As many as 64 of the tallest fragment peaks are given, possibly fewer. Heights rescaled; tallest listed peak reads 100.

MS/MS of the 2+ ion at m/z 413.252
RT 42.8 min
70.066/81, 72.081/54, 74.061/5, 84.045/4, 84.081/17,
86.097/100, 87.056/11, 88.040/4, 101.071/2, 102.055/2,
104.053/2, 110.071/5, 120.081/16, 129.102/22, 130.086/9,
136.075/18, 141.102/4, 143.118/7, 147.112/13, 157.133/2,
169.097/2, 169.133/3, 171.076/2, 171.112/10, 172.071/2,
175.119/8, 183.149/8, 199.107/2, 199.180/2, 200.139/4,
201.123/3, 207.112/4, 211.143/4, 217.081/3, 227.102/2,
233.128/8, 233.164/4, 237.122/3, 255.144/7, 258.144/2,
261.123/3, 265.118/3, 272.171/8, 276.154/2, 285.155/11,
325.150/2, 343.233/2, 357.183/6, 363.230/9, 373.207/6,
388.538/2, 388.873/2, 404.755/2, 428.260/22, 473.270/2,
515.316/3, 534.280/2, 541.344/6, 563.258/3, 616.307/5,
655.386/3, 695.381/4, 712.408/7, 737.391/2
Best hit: LGNLGVPR
Chance of being right: 0.99
Monoisotopic mass: 824.4868 Da
Intensity explained: 59%
Bond coverage: 6 of 7
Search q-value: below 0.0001
Organism: Sparus aurata
Observed mass: 824.489 Da
Stretches of unproven order: G5-V6
Peak identities:
70.066/81 "P immonium", 72.081/54 "V immonium", 74.061/5 "?", 84.045/4 "?", 84.081/17 "?",
86.097/100 "L/I immonium", 87.056/11 "N immonium", 88.040/4 "?", 101.071/2 "?", 102.055/2 "?",
104.053/2 "?", 110.071/5 "?", 120.081/16 "?", 129.102/22 "?", 130.086/9 "?",
136.075/18 "?", 141.102/4 "?", 143.118/7 "a2", 147.112/13 "?", 157.133/2 "?",
169.097/2 "?", 169.133/3 "?", 171.076/2 "?", 171.112/10 "b2", 172.071/2 "int GN",
175.119/8 "y1", 183.149/8 "?", 199.107/2 "?", 199.180/2 "?", 200.139/4 "?",
201.123/3 "?", 207.112/4 "?", 211.143/4 "?", 217.081/3 "?", 227.102/2 "?",
233.128/8 "?", 233.164/4 "?", 237.122/3 "?", 255.144/7 "y2-NH3", 258.144/2 "?",
261.123/3 "?", 265.118/3 "?", 272.171/8 "y2", 276.154/2 "?", 285.155/11 "b3",
325.150/2 "?", 343.233/2 "?", 357.183/6 "?", 363.230/9 "?", 373.207/6 "?",
388.538/2 "?", 388.873/2 "?", 404.755/2 "?", 428.260/22 "y4", 473.270/2 "?",
515.316/3 "?", 534.280/2 "?", 541.344/6 "y5", 563.258/3 "?", 616.307/5 "?",
655.386/3 "y6", 695.381/4 "y7-NH3", 712.408/7 "y7", 737.391/2 "?"

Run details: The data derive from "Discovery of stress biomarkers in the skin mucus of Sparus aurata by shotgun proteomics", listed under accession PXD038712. Sampled organism(s): Sparus aurata. Recorded for this sample: material: skin mucus; treatment: hypoxia. Enzymatic digestion was performed using trypsin. Acquisition instrument: Q Exactive.